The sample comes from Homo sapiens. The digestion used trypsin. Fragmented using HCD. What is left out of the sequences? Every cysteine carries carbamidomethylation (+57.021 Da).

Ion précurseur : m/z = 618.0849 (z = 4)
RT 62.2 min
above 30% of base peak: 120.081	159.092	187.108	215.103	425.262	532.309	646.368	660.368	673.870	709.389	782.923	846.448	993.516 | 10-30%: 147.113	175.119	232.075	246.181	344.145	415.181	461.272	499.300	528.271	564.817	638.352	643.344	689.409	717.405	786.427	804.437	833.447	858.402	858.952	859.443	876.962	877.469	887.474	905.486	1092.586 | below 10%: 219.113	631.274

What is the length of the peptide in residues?
The peptide has 22 residues.

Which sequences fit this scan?
GRTIAFASTFAAFLTRAFDHIR (firm)

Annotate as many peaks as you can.
120.081 imm F | 175.119 y1 | 219.113 int. AF | 425.262 y3 | 499.300 b5 | 564.817 y9²⁺ | 638.352 y10²⁺ | 646.368 b6 | 673.870 y11²⁺ | 689.409 a7 | 709.389 y12²⁺ | 717.405 b7 | 782.923 y13²⁺ | 786.427 b8-H2O | 804.437 b8 | 833.447 y14²⁺ | 876.962 y15²⁺ | 877.469 y15²⁺ iso1 | 887.474 b9-H2O | 905.486 b9

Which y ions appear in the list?
y1, y3, y9, y10, y11, y12, y13, y14 and y15.

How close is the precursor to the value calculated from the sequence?
Calculation gives m/z 618.0842, hence an error of +1.1 ppm.

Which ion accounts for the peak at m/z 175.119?
The peak at m/z 175.119 is y1: the last residue (R), charge 1+.